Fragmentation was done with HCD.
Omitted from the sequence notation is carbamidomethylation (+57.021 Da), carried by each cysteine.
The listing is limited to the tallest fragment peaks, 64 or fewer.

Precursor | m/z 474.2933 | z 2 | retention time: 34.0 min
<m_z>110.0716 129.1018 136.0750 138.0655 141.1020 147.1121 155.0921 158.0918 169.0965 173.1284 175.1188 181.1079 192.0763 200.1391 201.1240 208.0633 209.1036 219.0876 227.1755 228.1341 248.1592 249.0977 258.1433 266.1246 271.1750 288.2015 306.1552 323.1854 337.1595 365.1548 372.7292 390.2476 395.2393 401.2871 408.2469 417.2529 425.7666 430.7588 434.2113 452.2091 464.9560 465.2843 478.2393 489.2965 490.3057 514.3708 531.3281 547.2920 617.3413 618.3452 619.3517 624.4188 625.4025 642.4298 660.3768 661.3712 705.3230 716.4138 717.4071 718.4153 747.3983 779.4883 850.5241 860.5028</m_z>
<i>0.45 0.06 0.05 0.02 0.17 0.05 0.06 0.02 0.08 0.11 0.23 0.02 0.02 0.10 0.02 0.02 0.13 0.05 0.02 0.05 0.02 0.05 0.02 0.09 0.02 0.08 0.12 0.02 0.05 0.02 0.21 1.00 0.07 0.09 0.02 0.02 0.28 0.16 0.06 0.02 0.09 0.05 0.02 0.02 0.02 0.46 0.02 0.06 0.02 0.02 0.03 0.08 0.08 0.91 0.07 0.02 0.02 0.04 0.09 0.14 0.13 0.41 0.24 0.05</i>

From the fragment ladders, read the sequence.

With m/z 474.2933 and charge 2+, the precursor has a neutral mass of 946.572 Da.

y series, read from the C-terminus, beginning at water plus a proton (19.018):
y1 175.1188: +156.1010 = R
y2 288.2015: +113.0827 = L/I
y3 401.2871: +113.0856 = L/I
y4 514.3708: +113.0837 = L/I
y5 642.4298: +128.0590 = Q
y6 779.4883: +137.0585 = H
y7 850.5241: +71.0358 = A
End of the y ladder to MH+: 97.06 = P

In the b series, reading runs from the N-terminus and begins at a proton (1.007):
b2 169.0965: +168.0892 = a gap, perhaps A + P
b3 306.1552: +137.0587 = H
b4 434.2113: +128.0561 = Q
b5 547.2920: +113.0807 = L/I
b6 660.3768: +113.0848 = L/I
Remaining mass between the last b ion and MH+ - H2O: 269.19 = a gap, perhaps L/I + R

Matched to PAHQLLLR, 946.571 Da calc. Telling L from I takes more than these masses.

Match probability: 99%
Fragment matches:
* 110.0716 = imm H
* 141.1020 = a2
* 158.0918 = y1-NH3
* 169.0965 = b2
* 175.1188 = y1
* 181.1079 = int AH-CO
* 209.1036 = int AH
* 227.1755 = int LL
* 266.1246 = int HQ
* 271.1750 = y2-NH3
* 288.2015 = y2
* 306.1552 = b3
* 337.1595 = int AHQ
* 390.2476 = y6(2+)
* 401.2871 = y3
* 417.2529 = y7-NH3(2+)
* 425.7666 = y7(2+)
* 434.2113 = b4
* 465.2843 = prec-H2O(2+)
* 514.3708 = y4
* 547.2920 = b5
* 625.4025 = y5-NH3
* 642.4298 = y5
* 660.3768 = b6
* 779.4883 = y6
* 850.5241 = y7